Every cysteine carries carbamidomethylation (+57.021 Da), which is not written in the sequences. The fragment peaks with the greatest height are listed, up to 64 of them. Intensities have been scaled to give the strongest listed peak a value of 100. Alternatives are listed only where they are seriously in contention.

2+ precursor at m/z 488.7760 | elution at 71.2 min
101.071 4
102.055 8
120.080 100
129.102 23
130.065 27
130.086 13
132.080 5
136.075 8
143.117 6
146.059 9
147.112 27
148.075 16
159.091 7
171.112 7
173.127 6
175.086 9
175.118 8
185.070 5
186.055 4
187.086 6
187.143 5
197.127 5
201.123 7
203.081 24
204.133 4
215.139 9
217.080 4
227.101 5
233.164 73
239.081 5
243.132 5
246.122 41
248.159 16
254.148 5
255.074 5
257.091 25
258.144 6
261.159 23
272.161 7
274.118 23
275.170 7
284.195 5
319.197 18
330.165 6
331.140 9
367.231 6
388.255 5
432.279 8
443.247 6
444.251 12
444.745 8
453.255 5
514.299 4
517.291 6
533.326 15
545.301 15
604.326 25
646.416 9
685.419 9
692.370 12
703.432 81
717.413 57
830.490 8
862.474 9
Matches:
  AW[Oxidation]GLTIATK, 0.90
Mods: oxidation on W2
Elemental formula: C45H73N11O13
Calculated monoisotopic mass: 975.5389 Da
Precursor mass error: -1.5 ppm
Intensity explained: 36%
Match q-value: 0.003
Residues whose order the peaks leave open: none
Peak labels: {"y7": 703.432, "a2": 246.122, "y1": 147.112, "b2": 274.118, "y1-H2O": 129.102, "y3": 319.197, "y2": 248.159, "y5": 533.326, "y1-NH3": 130.086, "y8-H2O++": 444.251, "b3": 331.140, "y7-H2O": 685.419, "y6": 646.416, "y8-NH3++": 444.745, "y4": 432.279, "Imm-W": 159.091, "int. GLT": 272.161, "y8++": 453.255, "int. GLT-H2O": 254.148}

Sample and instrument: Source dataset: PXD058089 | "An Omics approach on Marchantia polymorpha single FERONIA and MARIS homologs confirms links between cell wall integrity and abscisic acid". Source species: Marchantia polymorpha. The sample: run type: fraction series; material: thallus with rhizoids; pooled conditions: Tak-1, Tak-2, Mpfer-1, Mpmri-1; extract: strong cation exchange fractionation; fraction: SCX fraction 8. Proteolysis was carried out with trypsin. Mass spectrometer Q Exactive Plus, fragmentation HCD.